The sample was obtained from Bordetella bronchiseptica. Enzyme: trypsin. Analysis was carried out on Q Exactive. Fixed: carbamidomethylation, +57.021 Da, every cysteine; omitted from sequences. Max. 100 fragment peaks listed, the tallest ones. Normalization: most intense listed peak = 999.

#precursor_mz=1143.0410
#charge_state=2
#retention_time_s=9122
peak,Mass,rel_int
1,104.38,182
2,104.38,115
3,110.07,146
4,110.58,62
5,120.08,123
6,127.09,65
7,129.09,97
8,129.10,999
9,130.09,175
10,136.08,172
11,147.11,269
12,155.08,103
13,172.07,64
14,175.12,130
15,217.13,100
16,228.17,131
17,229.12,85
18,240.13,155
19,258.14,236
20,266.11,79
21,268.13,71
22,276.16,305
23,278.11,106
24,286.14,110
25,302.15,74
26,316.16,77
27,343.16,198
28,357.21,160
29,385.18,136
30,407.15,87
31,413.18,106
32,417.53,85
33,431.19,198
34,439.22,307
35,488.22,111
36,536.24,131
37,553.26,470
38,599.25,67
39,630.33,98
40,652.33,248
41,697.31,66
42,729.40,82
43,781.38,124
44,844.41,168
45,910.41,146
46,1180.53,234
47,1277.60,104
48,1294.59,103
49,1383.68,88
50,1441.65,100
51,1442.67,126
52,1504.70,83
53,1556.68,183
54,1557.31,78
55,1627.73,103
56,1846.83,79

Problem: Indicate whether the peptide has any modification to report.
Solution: No, nothing to report.

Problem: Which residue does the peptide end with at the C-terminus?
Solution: That is lysine (K).

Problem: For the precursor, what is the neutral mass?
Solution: 2284.067 Da, found by subtracting 1.00728 from the m/z and multiplying the difference by 2.

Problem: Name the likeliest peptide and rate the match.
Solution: VKEGPFADFNGNVEEVNYEK
P(correct): 99%
Runners-up: none

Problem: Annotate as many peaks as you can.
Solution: imm(F) at 120.08 | int GP-CO at 127.09 | y1-H2O at 129.10 | y1-NH3 at 130.09 | imm(Y) at 136.08 | y1 at 147.11 | int GP at 155.08 | int NG at 172.07 | b2 at 228.17 | int VE at 229.12 | y2-H2O at 258.14 | y2 at 276.16 | int NY at 278.11 | int PFA at 316.16 | int NVE at 343.16 | b3 at 357.21 | int NGNV at 385.18 | int NYE at 407.15 | int EGPF at 431.19 | y3 at 439.22 | y4-NH3 at 536.24 | y4 at 553.26 | y5 at 652.33 | b7 at 729.40 | y6 at 781.38 | b8 at 844.41 | y7 at 910.41 | y10 at 1180.53 | y11 at 1294.59 | y12 at 1441.65 | b14 at 1504.70 | y13 at 1556.68 | y14 at 1627.73 | b17 at 1846.83

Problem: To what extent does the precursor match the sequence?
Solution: The m/z calculates to 1143.0397, so the error is +1.2 ppm.

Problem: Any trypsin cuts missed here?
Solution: 1, on the C-terminal side of K2.

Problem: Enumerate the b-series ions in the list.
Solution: b2, b3, b7, b8, b14 and b17.